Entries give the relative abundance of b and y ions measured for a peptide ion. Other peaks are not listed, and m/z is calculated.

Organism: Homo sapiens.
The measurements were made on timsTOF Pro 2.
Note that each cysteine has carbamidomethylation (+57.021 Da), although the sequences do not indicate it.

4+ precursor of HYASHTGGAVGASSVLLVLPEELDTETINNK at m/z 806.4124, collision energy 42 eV
375.1987	282	y3+
406.1777	376	b8++
441.6963	655	b9++
488.2827	393	y4+
519.7412	438	b11++
555.2598	386	b12++
596.2576	262	b5+
598.7758	641	b13++
642.2918	999	b14++
691.8260	300	b15++
701.8384	661	y12++
718.3730	93	y6+
748.3680	479	b16++
758.3805	613	y13++
804.9101	369	b17++
807.9147	38	y14++
819.4207	193	y7+
854.4443	338	b18++
882.3853	227	b9+
934.4476	362	y8+
970.5330	245	y17++
981.4537	334	b10+
1038.4752	155	b11+
1047.5317	214	y9+
1176.5742	427	y10+
1402.6697	241	y12+

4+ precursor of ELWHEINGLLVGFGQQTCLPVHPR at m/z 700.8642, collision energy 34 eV
272.1717	567	y2+
409.2306	222	y3+
461.7245	350	b7++
490.2352	297	b8++
508.2990	182	y4+
546.7773	495	b9++
554.2900	482	y9++
566.2722	150	b4+
605.3518	999	y5+
646.8300	607	y11++
695.3148	275	b5+
718.4359	235	y6+
720.3643	270	y12++
748.8750	844	y13++
798.4092	392	y14++
808.3988	132	b6+
854.9512	317	y15++
878.4665	165	y7+
922.4418	157	b7+
940.0040	150	y17++
979.4632	762	b8+
979.5142	145	y8+
1092.5472	519	b9+
1107.5728	277	y9+
1205.6313	272	b10+
1292.6528	155	y11+

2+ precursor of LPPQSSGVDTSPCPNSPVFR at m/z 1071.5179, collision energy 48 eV
436.2554	892	b4+
518.3085	635	y4+
766.4094	185	b8+
816.4363	871	y7+
881.4363	414	b9+
1073.5197	999	y9+
1261.5994	763	y11+

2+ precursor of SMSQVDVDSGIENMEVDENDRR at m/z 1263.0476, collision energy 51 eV
533.2388	647	b5+
648.2657	86	b6+
689.3325	771	y5+
747.3342	999	b7+
862.3611	361	b8+
1622.6672	466	b15+